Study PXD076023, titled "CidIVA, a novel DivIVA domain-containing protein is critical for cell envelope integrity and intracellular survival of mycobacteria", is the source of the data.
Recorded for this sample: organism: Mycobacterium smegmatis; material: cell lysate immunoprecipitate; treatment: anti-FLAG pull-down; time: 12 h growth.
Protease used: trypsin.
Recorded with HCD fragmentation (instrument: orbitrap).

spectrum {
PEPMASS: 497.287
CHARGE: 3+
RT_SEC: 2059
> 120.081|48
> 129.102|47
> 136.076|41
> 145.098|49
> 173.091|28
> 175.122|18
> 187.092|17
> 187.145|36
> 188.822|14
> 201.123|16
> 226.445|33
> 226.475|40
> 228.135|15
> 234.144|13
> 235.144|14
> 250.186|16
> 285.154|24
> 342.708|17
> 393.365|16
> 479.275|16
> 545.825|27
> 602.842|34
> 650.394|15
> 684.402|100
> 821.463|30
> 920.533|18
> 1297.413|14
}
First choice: ATLNGIVHPLVAER (high, 99%)
Molecular formula: C66H112N20O19; Monoisotopic mass: 1488.8413 Da; Explained intensity: 48%; Bonds covered: 7 of 13; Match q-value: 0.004; Observed mass: 1488.839 Da; Residues the ladder does not order: A1-T2, G5-I6, P9-E13
Fragment annotation: 684.40 -> y6; 145.10 -> a2; 602.84 -> y11^2; 821.46 -> y7; 173.09 -> b2; 545.83 -> y10^2; 285.15 -> int. LNG; 175.12 -> y1; 920.53 -> y8; 342.71 -> y6^2; 228.14 -> int. LN